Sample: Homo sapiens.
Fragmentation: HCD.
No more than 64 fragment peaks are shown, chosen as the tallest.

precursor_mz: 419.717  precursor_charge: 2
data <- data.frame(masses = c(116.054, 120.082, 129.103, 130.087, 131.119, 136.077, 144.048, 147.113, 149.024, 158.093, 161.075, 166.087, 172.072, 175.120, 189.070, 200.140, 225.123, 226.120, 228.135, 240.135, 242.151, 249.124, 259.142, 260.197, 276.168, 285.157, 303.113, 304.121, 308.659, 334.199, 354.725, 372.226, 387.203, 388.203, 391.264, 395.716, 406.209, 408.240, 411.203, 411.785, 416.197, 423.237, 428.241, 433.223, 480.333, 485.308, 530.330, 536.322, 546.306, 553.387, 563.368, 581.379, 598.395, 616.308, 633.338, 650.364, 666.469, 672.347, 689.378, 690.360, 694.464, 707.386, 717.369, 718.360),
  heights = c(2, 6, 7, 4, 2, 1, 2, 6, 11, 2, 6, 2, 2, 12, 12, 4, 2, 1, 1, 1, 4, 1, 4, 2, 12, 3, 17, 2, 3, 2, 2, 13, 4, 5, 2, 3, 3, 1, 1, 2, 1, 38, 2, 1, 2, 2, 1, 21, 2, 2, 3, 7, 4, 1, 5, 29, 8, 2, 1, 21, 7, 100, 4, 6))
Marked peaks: 175.120 y(1), 276.168 y(2), 423.237 y(3), 536.322 y(4), 650.364 y(5), 707.386 y(6), 189.070 b(2), 303.113 b(3), 416.197 b(4), 158.093 y(1)-NH3, 259.142 y(2)-NH3, 406.209 y(3)-NH3, 633.338 y(5)-NH3, 689.378 y(6)-H2O, 690.360 y(6)-NH3, 161.075 a(2), 388.203 a(4), 411.203 p-NH3^2, 172.072 internal GN, 200.140 internal NL-CO, 228.135 internal NL, 249.124 internal FT, 285.157 internal GNL, 120.082 F immonium
Top hit: MGNLFTR 0.99
Mods: none; Monoisotopic mass: 837.4167 Da; Species: Homo sapiens; Stretches of unproven order: none